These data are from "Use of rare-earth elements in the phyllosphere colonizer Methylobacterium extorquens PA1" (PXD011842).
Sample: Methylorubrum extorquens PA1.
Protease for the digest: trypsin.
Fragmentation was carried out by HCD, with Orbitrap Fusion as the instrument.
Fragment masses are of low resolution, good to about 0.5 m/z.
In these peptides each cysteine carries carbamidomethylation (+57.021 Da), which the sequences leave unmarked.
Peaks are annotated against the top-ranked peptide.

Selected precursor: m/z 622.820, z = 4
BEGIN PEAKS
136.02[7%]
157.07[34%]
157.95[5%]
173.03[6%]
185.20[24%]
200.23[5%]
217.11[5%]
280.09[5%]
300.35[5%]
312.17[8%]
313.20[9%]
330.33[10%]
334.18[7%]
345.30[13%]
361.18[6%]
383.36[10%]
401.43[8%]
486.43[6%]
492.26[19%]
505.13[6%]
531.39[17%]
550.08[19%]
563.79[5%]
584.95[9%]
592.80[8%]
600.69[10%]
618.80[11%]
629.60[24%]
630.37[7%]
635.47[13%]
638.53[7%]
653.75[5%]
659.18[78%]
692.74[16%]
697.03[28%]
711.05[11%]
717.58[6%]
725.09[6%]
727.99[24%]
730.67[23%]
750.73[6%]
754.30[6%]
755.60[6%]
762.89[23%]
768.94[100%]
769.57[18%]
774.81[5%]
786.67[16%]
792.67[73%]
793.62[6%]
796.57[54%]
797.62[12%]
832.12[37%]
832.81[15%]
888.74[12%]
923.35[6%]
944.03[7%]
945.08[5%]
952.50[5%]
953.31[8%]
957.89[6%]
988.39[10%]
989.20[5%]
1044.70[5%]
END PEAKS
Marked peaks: 345.30 is y3, 492.26 is y8(2+), 550.08 is y9(2+), 692.74 is y12(2+), 727.99 is y13(2+), 796.57 is y14(2+), 531.39 is y14(3+), 832.12 is y15(2+), 888.74 is y16(2+), 952.50 is y17(2+), 635.47 is y17(3+), 988.39 is y18(2+), 659.18 is y18(3+), 1044.70 is y19(2+), 697.03 is y19(3+), 730.67 is y20(3+), 768.94 is y21(3+), 792.67 is y22(3+), 185.20 is b2, 300.35 is b3, 638.53 is b13(2+), 157.07 is a2 or y1-H2O, 629.60 is b13-H2O(2+) or y17-H2O(3+), 136.02 is immonium Y
Candidates, best first:
#1 LADTLAQLAHAGLDDFYRGDIGR (prob. 99%)
Modifications: none
Theoretical neutral mass: 2487.2506 Da
Share of listed intensity explained: 67%
Bond coverage: 15 of 22
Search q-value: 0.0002
From protein: Gamma-glutamyltransferase (KEC54_05900, A0AAX3WKK1)
Species: Methylorubrum extorquens
Neutral mass: 2487.251 Da
Residues the ladder does not order: G12-L13, F16-D20, I21-R23